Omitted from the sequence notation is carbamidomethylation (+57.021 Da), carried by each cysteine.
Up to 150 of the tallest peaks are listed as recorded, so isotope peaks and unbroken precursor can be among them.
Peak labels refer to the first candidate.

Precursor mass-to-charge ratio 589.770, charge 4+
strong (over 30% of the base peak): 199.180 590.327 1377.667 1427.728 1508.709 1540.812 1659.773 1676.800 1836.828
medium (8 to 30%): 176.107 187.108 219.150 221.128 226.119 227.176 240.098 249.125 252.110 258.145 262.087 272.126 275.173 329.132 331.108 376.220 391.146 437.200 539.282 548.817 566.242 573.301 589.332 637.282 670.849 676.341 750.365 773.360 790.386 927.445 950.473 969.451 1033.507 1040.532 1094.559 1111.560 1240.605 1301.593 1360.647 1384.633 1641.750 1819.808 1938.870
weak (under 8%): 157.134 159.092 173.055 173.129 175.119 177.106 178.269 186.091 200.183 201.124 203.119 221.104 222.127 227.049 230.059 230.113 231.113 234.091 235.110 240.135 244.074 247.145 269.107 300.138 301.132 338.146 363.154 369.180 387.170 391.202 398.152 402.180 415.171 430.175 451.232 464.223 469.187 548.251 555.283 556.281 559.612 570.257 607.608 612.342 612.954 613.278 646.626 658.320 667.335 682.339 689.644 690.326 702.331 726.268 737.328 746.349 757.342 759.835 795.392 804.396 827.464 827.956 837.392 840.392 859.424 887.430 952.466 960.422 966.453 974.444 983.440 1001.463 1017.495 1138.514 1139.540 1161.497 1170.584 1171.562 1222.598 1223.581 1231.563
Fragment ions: 1676.80 is y14-H2O, 1508.71 is y12, 1377.67 is y11, 1836.83 is y15-H2O, 927.45 is y7, 1111.56 is y9, 1240.61 is y10, 790.39 is y6, 376.22 is y3, 773.36 is y6-NH3, 1040.53 is y8, 272.13 is b3, 539.28 is y4, 226.12 is y5(3+), 676.34 is y5, 1094.56 is y9-NH3, 258.15 is y2-NH3, 331.11 is int T(-h2o)CS, 969.45 is y16(2+), 1360.65 is y11-NH3, 391.15 is int FT(-h2o)C, 275.17 is y2, 173.06 is b2, 398.15 is int MHE, 804.40 is y13(2+), 430.18 is int T(-h2o)CSV, 746.35 is y12-NH3(2+), 464.22 is y7(2+), 1222.60 is y10-H2O, 737.33 is b19(3+), 646.63 is y16(3+), 1223.58 is y10-NH3, 556.28 is y9(2+), 658.32 is y5-H2O, 795.39 is y13-H2O(2+), 960.42 is y16-H2O(2+), 469.19 is int MHEA, 415.17 is int NHY, 402.18 is int HYT, 451.23 is int HEAL, 338.15 is int HEA
ID: GDVFT(-h2o)CSVMHEALHNHYTQK (prob. 45%); else GDVFTCS(-h2o)VMHEALHNHYTQK (prob. 40%)

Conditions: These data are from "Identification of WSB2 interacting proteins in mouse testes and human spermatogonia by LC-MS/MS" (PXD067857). The study covers Homo sapiens and Mus musculus. Sample conditions: material: testis lysate; treatment: control IgG pull-down. The digesting enzyme was trypsin. These spectra were measured on Orbitrap Fusion Lumos. Charge deconvolution was applied to those fragments whose charge was readable.